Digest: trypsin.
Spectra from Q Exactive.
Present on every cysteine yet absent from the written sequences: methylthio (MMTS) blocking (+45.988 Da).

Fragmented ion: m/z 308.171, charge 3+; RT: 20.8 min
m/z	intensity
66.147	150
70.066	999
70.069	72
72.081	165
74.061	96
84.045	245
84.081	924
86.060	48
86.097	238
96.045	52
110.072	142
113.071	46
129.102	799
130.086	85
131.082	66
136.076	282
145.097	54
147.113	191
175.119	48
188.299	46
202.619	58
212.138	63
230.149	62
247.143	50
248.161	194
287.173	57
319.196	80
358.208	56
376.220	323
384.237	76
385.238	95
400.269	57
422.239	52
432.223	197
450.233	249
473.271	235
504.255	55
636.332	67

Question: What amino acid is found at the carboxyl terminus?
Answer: K = lysine.

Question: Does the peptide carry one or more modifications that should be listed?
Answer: No, none.

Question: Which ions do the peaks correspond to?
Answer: y1 (147.113); y1^2+ (74.061); y2 (248.161); y3 (319.196); y4 (376.220); y5 (473.271); y6 (636.332); b3 (287.173); b4 (450.233); y1-H2O (129.102); y1-NH3 (130.086); y2-H2O (230.149); y4-H2O (358.208); b4-H2O (432.223); a2 (131.082); a4 (422.239); immonium P (70.066); immonium K-NH3 (84.081); immonium Y (136.076)

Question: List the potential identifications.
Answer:
1. GTKYPGATK (prob. 0.99)

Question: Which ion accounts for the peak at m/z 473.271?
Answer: m/z 473.271 corresponds to y5, i.e. the last 5 residues (PGATK), charge 1+.

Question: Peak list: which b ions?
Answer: b3 and b4.

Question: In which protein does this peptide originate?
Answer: Tyrosine--tRNA ligase, cytoplasmic (TYS1, P36421), residues 373 to 381.

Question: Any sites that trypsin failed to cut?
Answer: The chain stayed uncut after K3, which makes 1.